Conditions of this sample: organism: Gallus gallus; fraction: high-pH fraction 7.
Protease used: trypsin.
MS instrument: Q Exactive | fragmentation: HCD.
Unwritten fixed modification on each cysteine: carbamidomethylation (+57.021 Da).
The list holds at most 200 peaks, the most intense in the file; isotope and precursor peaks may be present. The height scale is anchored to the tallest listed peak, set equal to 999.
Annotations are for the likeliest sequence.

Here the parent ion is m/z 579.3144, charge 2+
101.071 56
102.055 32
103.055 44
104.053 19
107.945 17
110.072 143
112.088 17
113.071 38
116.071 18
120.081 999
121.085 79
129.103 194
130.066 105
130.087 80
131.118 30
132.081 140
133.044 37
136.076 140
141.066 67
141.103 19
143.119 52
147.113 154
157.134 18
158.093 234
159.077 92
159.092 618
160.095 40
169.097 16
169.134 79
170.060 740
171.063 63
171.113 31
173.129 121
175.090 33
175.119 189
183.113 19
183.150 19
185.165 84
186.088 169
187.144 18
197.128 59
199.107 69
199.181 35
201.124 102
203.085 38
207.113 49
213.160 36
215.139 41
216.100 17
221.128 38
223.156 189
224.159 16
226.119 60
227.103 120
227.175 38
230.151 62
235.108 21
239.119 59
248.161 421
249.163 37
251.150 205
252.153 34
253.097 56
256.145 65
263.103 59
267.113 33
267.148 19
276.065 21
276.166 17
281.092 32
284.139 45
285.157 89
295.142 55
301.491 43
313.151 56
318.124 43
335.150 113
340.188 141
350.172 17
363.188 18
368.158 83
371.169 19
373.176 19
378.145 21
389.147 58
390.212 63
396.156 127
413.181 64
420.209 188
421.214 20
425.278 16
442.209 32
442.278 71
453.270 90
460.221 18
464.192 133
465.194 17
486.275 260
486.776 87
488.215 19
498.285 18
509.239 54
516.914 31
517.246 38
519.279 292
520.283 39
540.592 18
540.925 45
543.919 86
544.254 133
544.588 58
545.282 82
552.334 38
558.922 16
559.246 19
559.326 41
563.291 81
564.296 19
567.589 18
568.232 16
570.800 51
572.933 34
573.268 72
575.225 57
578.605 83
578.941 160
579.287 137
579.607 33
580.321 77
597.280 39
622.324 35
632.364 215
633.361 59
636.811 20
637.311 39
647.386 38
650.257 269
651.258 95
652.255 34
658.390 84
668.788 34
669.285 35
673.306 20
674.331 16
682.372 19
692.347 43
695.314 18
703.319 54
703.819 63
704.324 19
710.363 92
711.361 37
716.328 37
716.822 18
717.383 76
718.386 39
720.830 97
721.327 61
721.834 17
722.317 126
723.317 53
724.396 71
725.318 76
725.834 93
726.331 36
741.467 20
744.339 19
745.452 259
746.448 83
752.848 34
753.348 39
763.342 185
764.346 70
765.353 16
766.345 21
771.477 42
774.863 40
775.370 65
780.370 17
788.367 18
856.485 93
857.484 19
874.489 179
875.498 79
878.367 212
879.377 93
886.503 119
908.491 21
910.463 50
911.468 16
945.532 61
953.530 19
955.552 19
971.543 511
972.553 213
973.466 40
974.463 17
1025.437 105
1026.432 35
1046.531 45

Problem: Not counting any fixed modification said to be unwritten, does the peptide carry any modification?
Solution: No modification to report.

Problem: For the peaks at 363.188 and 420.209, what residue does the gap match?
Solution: That is a gap of 57.021, so it matches glycine (G) (residue mass 57.021).

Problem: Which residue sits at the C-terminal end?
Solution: That is lysine (K).

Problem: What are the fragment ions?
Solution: y1 +K 147.113, y2 +T 248.161, y3 +D 363.188, y4 +G 420.209, y5 +V 519.279, y6 +I 632.364, y7 +L 745.452, y8 +E 874.489, y9 +P 971.543, y9++ 486.275, b2 +WP 284.139, b3 +E 413.181, b8 910.463, y1-H2O 129.103, y1-NH3 130.087, y2-H2O 230.151, y8-H2O 856.485, y9-H2O 953.530, a2 256.145, parent-NH3++ 570.800, int(PEL) 340.188, int(PELI) 453.270, imm E 102.055, imm W 159.092, imm W M+1 160.095, y2 M+1 249.163, y4 M+1 421.214, y9++ M+1 486.776, y5 M+1 520.283, y8-H2O M+1 857.484, y8 M+1 875.498, b8 M+1 911.468, y9 M+1 972.553

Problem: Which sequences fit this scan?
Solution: WPELIVGDTK
Confidence in the match: 99%
Apparently also in the isolation window: ICDIVAELAR (2+), giving y1 175.119, b3 389.147, y6 658.390, y7 771.477, y8 886.503, y9 1046.531